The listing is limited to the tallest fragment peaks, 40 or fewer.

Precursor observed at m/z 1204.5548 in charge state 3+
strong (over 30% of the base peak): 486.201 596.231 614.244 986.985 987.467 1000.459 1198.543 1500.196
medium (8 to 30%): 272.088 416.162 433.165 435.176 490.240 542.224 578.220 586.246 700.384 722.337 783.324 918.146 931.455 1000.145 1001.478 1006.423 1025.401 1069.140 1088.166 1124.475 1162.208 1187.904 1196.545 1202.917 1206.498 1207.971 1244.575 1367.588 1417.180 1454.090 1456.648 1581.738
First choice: EGYTYPAENVVVDSDPREEQVSSESGSPIWER
Assignment confidence: weak
Other contenders: none close
Measured neutral mass: 3610.643 Da
Assigned peaks: 614.244 is b5, 596.231 is b5-H2O, 1198.543 is p-H2O 3+, 986.985 is y17 2+, 586.246 is a5, 433.165 is b4-H2O, 1244.575 is y22 2+, 1025.401 is b9, 722.337 is y13-H2O 2+, 1124.475 is b10, 1456.648 is b27 2+, 490.240 is y3, 931.455 is y8, 700.384 is y5

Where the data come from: Taxonomy: Mycobacterium phage Bxb1. Sample conditions: material: purified phage particles; extract: SDS lysate, S-trap tryptic digest. Digested with trypsin. Spectra were acquired on timsTOF Pro 2.